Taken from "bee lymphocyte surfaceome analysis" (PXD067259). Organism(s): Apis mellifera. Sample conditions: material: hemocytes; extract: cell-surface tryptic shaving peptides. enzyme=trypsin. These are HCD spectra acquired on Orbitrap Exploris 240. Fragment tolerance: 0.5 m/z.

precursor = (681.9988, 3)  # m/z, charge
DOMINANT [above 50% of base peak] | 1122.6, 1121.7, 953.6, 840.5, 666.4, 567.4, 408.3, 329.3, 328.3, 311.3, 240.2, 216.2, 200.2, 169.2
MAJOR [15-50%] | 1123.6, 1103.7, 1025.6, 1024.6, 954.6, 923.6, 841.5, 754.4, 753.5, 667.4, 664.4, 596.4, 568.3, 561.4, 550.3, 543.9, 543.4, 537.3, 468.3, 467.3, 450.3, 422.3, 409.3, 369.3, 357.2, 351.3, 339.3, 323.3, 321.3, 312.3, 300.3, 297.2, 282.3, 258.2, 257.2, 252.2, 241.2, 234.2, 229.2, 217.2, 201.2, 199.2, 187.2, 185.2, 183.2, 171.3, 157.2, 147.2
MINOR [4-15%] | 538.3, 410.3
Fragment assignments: y1 (147.2), y2 (234.2), y3 (321.3), y4 (408.3), y5 (537.3), y7 (753.5), y8 (840.5), y9 (953.6), y10 (1024.6), y11 (1121.7), y11++ (561.4), b2 (200.2), b3 (328.3), b6 (567.4), b9 (923.6), y11-H2O (1103.7), b2-NH3 (183.2), b6-NH3 (550.3), a3 (300.3), y6 or b7 (666.4), y4 13C (409.3), b6 13C (568.3), y7 13C (754.4), y8 13C (841.5), y9 13C (954.6), y10 13C (1025.6), y11 13C (1122.6)
What it could be:
  AQQPAAVEQPALSSEESSSK | near certain
Modified residues: none | Chemical formula: C84H138N24O35 | Intensity explained: 50% | Backbone bonds with an ion: 13 of 19 | Order not shown by the fragments: A1-Q2, P4-A6, V7-Q9, S14-E15